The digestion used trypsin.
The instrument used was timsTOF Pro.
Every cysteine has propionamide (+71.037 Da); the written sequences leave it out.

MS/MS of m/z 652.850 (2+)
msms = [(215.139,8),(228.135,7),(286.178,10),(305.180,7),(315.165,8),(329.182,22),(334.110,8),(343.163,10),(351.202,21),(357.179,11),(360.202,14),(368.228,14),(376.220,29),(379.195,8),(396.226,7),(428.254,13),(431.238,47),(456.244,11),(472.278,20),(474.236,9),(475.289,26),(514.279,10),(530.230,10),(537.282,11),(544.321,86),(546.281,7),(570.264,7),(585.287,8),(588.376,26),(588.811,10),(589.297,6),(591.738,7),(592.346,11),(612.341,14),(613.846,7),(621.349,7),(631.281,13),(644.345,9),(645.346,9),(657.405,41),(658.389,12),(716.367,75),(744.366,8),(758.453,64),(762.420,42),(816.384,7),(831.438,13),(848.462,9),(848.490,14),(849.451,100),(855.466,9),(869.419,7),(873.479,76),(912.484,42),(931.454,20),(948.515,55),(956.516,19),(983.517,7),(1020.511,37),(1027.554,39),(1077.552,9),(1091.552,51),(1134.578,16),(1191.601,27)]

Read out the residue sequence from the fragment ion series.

For the precursor at m/z 652.850 in charge state 2+, the neutral mass is 1303.685 Da.

y series (read from the C-terminus; start 19.018, water plus a proton):
y? 305.180: +286.162 = a gap of unknown composition
y? 376.220: +71.040 = A
y? 475.289: +99.069 = V
y? 588.376: +113.087 = L/I
y? 762.420: +174.044 = C(+71.04)
y? 849.451: +87.031 = S
y? 948.515: +99.064 = V
y? 1077.552: +129.037 = E
y? 1134.578: +57.026 = G
y? 1191.601: +57.023 = G
From the last y ion up to MH+: 113.09 = L/I

b-ion series, N-terminus onward, starting at 1.007 (a proton):
b? 228.135: +227.128 = a gap that may be A + R, or L/I + N, or Q + V (this step gives no order)
b? 357.179: +129.044 = E
b? 456.244: +99.065 = V

Reading, N- to C-terminus: LGGEVSCLVA[286.162 Da] (unresolved stretches are given as masses). L stands for leucine or isoleucine, which have the same mass.

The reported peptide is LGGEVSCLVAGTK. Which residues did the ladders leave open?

GTK weighs 286.164, for the gap of 286.162.
Its calculated mass is 1303.681 Da, and the precursor gives 1303.685.

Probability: 99%
What each peak is: 228.135 is b3; 286.178 is y6-NH3^2; 305.180 is y3; 329.182 is a4; 343.163 is internal GGEV; 357.179 is b4; 376.220 is y4; 428.254 is a5; 456.244 is b5; 474.236 is internal VSCL; 475.289 is y5; 588.376 is y6; 644.345 is precursor-NH3^2; 762.420 is y7; 831.438 is y8-H2O; 849.451 is y8; 948.515 is y9; 1077.552 is y10; 1134.578 is y11; 1191.601 is y12